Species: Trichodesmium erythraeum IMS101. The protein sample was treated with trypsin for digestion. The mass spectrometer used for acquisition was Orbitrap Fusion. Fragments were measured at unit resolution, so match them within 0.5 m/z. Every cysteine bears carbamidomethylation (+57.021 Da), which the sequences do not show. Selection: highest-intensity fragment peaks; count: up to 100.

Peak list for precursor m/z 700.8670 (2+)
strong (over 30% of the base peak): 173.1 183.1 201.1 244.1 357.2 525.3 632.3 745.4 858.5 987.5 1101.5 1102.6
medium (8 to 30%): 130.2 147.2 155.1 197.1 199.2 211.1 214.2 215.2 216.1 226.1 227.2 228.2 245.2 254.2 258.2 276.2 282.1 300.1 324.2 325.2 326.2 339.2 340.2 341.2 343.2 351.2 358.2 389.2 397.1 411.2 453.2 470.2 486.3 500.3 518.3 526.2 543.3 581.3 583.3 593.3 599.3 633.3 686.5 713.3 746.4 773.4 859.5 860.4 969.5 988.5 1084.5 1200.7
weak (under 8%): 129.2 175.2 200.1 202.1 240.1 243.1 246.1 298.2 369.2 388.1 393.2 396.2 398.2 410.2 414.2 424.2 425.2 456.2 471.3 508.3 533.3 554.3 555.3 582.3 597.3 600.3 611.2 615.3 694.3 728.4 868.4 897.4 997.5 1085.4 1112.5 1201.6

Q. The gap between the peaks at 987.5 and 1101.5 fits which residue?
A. Difference 114.0, in line with asparagine (N) (residue mass 114.0).

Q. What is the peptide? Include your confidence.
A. EAVNELLNELEK
Certainty: 99%

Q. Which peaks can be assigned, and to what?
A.
m/z 147.2: y1
m/z 276.2: y2
m/z 389.2: y3
m/z 518.3: y4
m/z 632.3: y5
m/z 745.4: y6
m/z 858.5: y7
m/z 987.5: y8
m/z 1101.5: y9
m/z 1200.7: y10
m/z 201.1: b2
m/z 300.1: b3
m/z 414.2: b4
m/z 543.3: b5
m/z 129.2: y1-H2O
m/z 500.3: y4-H2O
m/z 615.3: y5-NH3
m/z 728.4: y6-NH3
m/z 969.5: y8-H2O
m/z 1084.5: y9-NH3
m/z 183.1: b2-H2O
m/z 282.1: b3-H2O
m/z 396.2: b4-H2O
m/z 397.1: b4-NH3
m/z 525.3: b5-H2O
m/z 173.1: a2
m/z 633.3: y5 M+1
m/z 746.4: y6 M+1
m/z 859.5: y7 M+1
m/z 988.5: y8 M+1
m/z 1085.4: y9-NH3 M+1
m/z 1102.6: y9 M+1
m/z 1201.6: y10 M+1

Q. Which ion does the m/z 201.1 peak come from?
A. The peak at m/z 201.1 is assigned to b2, which represents the first 2 residues (EA), charge 1+.

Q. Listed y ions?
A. y1, y2, y3, y4, y5, y6, y7, y8, y9 and y10.